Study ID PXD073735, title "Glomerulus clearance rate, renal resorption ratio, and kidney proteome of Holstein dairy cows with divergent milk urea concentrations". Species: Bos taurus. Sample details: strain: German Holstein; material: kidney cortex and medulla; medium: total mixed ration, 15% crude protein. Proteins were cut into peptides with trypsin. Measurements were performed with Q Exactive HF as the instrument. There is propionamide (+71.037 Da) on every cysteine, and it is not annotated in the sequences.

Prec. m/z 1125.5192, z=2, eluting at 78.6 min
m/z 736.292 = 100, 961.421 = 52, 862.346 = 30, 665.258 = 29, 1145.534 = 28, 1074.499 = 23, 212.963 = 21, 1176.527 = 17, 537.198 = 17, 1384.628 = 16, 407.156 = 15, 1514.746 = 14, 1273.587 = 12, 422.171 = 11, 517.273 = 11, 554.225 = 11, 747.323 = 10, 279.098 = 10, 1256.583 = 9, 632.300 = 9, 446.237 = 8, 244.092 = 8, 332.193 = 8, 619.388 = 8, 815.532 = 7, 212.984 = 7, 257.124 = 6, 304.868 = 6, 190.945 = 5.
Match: [-17.0265]-QFYDQALQQAIVDDDANNAK, very high, 99%
Theoretical neutral mass: 2249.0237 Da; Precursor error: +0.1 ppm; Cleavages seen: 14 of 19; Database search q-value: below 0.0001; Measured neutral mass: 2249.024 Da
Fragment annotation: 244.092 is internal DQ, 257.124 is internal QQ, 279.098 is internal YD, 332.193 is y3, 407.156 is internal YDQ, 422.171 is b3, 446.237 is y4, 517.273 is y5, 537.198 is b4, 554.225 is internal FYDQ, 632.300 is y6, 665.258 is b5, 736.292 is b6, 747.323 is y7, 862.346 is y8, 961.421 is y9, 1074.499 is y10, 1145.534 is y11, 1176.527 is b10, 1256.583 is y12-NH3, 1273.587 is y12, 1384.628 is y13-NH3, 1514.746 is y14